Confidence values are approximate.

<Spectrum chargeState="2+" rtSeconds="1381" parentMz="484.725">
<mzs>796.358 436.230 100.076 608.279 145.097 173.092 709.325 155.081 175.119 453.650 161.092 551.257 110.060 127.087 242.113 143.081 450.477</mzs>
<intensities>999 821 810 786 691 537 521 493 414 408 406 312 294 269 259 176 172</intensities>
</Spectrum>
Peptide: ATSTGDFNR - confident
Modifications: none
Chemical formula: C39H61N13O16
Share of listed intensity explained: 70%
Bonds covered: 6 of 8
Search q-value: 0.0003
Source protein: Thrombospondin-4 (THBS4, F7E0P3)
Position in protein: 213-221
Species: Equus caballus
Neutral mass: 967.435 Da
Cleavage: one end was not made by the enzyme
Ions assigned: 796.358: y7+, 436.230: y3+, 608.279: y5+, 145.097: a2+, 173.092: b2+, 709.325: y6+, 155.081: b2-H2O+, 175.119: y1+, 551.257: y4+, 242.113: b3-H2O+

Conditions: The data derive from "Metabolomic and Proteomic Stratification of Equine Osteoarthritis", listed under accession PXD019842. The sample was sourced from Equus caballus. Proteins were subjected to digestion with trypsin. Spectrometer: Q Exactive.